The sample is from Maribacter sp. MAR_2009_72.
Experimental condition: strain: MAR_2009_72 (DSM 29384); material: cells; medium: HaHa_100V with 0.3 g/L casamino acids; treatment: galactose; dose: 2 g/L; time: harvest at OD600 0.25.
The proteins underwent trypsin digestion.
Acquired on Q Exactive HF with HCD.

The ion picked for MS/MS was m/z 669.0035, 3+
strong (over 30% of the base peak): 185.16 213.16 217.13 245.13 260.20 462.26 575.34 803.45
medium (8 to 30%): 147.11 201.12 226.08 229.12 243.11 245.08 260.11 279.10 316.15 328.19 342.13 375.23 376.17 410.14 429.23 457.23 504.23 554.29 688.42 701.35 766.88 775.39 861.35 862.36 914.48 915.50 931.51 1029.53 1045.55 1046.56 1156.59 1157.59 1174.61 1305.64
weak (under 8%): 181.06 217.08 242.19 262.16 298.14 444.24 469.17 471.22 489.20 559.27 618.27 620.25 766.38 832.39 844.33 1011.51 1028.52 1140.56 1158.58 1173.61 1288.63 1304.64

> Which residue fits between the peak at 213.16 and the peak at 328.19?
The residue matching the gap of 115.03 is aspartate (D), residue mass 115.03.

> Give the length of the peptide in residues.
The peptide is 17 residues long.

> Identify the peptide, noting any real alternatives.
VIDEPFMQNQDIISDLK, probability 0.99

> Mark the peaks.
147.11 is y1+; 185.16 is a2+; 201.12 is int. IS; 213.16 is b2+; 217.08 is int. DE-CO; 217.13 is int. PF-CO; 229.12 is int. ID; 242.19 is y2-H2O+; 243.11 is int. QN; 245.08 is int. DE; 245.13 is int. PF; 260.11 is int. MQ; 260.20 is y2+; 298.14 is int. ISD-H2O; 316.15 is int. ISD; 328.19 is b3+; 342.13 is int. DEP; 375.23 is y3+; 376.17 is int. PFM; 429.23 is a4+; 444.24 is y4-H2O+; 457.23 is b4+; 462.26 is y4+; 471.22 is int. NQDI; 489.20 is int. DEPF; 504.23 is int. PFMQ; 575.34 is y5+; 618.27 is int. PFMQN; 688.42 is y6+; 701.35 is b6+; 766.38 is y13-NH3++; 803.45 is y7+; 832.39 is b7+; 914.48 is y8-NH3+; 931.51 is y8+; 1028.52 is y9-NH3+; 1029.53 is y9-NH3+ isotope; 1045.55 is y9+; 1046.56 is y9+ isotope; 1156.59 is y10-NH3+; 1157.59 is y10-NH3+ isotope; 1173.61 is y10+; 1174.61 is y10+ isotope; 1304.64 is y11+; 1305.64 is y11+ isotope

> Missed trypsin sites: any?
None.

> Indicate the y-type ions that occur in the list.
y1, y2, y3, y4, y5, y6, y7, y8, y9, y10 and y11.

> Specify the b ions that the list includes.
b2, b3, b4, b6 and b7.

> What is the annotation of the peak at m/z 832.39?
m/z 832.39, ion b7+, the first 7 residues (VIDEPFM), charge 1+.